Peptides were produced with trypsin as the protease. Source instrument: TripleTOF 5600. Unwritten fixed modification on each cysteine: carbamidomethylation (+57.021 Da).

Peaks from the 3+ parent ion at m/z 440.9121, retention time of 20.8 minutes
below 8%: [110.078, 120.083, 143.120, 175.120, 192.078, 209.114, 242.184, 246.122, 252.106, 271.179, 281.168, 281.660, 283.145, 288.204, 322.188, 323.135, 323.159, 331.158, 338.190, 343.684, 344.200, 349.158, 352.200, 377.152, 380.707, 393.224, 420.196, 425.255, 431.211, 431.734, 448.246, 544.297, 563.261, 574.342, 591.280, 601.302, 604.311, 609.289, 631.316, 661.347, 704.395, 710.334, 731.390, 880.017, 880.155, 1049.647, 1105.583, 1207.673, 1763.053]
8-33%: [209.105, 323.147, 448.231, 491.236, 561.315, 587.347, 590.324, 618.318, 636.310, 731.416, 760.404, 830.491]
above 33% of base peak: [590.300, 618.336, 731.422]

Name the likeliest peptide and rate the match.
AHNPAVLGLCLR
Confidence in the match: secure, 99%
Could also be: none

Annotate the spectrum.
{"175.12": "y1", "209.11": "b2", "246.12": "b5^2", "271.18": "y2-NH3", "288.20": "y2", "323.15": "b3", "343.68": "b7-NH3^2", "352.20": "b7^2", "380.71": "b8^2", "420.20": "b4", "431.21": "y3-NH3", "448.23": "y3", "491.24": "b5", "544.30": "y4-NH3", "561.32": "y4", "590.30": "b6", "601.30": "y5-NH3", "618.34": "y5", "731.42": "y6", "760.40": "b8", "830.49": "y7"}

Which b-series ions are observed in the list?
b2, b3, b4, b5, b6, b7 and b8.

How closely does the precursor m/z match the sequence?
Theoretical m/z 440.9117; mass error +0.9 ppm.

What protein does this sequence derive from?
Elongin-B (TcWFU_010068, A0ABR4QIU1, Taenia crassiceps), residues 69 to 80 (not unique: other genes encoding it, 1).

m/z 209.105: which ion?
m/z 209.105 represents b2, namely the first 2 residues (AH), charge 1+.